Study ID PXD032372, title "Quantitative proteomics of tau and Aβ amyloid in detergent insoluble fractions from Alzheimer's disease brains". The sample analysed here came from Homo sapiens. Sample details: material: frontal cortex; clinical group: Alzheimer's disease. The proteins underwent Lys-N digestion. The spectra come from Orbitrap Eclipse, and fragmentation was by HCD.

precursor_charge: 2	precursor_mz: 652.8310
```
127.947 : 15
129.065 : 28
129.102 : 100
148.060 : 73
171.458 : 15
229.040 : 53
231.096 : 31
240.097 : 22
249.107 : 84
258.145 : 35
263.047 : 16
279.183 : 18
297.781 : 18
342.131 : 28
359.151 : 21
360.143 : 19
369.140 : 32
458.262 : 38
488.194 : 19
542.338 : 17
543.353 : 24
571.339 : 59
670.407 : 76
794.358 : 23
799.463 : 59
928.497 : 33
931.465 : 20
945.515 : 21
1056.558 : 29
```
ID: KETVIVEEQTE, probability 0.99
Monoisotopic mass: 1303.6507 Da; Error: -2.5 ppm; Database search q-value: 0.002; Source protein: Neurofilament heavy polypeptide (NEFH, P12036); Residues: 452-462; Protein's organism: Homo sapiens; Peptide ends: one end was not made by the enzyme
Labelled peaks: 249.11: y2+; 670.41: b6+; 148.06: y1+; 571.34: b5+; 799.46: b7+; 458.26: b4+; 258.15: b2+; 928.50: b8+; 231.10: y2-H2O+; 1056.56: b9+; 543.35: a5+; 359.15: y3-H2O+; 360.14: y3-NH3+; 488.19: y4-H2O+